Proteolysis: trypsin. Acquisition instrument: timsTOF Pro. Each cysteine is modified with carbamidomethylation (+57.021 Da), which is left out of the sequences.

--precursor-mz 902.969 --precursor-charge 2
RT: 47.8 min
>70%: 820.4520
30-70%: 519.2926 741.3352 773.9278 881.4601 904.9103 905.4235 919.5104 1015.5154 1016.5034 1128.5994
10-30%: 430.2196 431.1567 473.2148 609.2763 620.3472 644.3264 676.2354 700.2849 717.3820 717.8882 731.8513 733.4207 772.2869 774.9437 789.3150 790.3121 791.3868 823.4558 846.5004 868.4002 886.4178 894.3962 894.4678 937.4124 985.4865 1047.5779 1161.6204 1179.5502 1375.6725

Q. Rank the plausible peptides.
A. EELTK(carb)NQVSLTCLVK
Confidence: very likely

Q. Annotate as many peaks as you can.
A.
ion	m/z
y4	519.2926
y6	733.4207
y7	820.4520
y9	1047.5779
y10	1161.6204
y12^2	717.3820
y13^2	773.9278
b4	473.2148
b7	886.4178
b8	985.4865
b6-NH3	741.3352
b7-H2O	868.4002
y12^2 isotope	717.8882

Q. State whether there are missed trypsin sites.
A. None were missed.

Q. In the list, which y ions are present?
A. y4, y6, y7, y9, y10, y12 and y13.

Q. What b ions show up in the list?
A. b4, b7 and b8.

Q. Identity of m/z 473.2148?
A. The ion observed at m/z 473.2148 is b4. It represents the first 4 residues (EELT), charge 1+.